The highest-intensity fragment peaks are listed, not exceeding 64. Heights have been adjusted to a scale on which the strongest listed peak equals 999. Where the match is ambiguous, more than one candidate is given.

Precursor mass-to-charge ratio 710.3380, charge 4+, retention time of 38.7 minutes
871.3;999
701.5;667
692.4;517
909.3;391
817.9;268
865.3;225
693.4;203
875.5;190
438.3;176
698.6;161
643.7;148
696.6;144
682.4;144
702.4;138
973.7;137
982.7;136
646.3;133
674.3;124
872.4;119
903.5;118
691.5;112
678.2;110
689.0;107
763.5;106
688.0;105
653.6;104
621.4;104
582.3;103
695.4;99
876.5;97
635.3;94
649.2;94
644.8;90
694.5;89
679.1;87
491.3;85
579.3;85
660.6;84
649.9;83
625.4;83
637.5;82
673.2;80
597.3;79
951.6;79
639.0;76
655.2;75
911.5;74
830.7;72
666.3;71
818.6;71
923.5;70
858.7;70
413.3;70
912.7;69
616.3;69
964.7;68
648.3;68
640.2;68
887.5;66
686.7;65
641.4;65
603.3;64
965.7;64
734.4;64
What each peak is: y_4 at 491.3, y_6 +SI at 691.5, y_8 +PS at 875.5, y_8++ at 438.3, y_12++ at 692.4, y_23+++ at 871.3, y_24+++ +N at 909.3, b_17++ at 982.7, y_14++ or y_22+++ at 817.9, y_8 13C at 876.5
Potential peptides:
#1 LNC[Carbamidomethyl]YSLSGHTALHFC[Carbamidomethyl]TTPSSILC[Carbamidomethyl]AK (prob. 98%)
Chemical formula: C122H192N34O38S3; Explained intensity: 34%; Bonds covered: 6 of 24; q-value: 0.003; Order taken from the database: C3-H13, F14-T17, P18-S19, S20-I21, L22-K25

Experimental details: Conditions of this sample: run type: standard; material: synthetic tryptic peptide pool. Fragmentation: CID; instrument: Orbitrap Fusion ETD. Fragment tolerance: 0.5 m/z. The peptides are synthetic standards.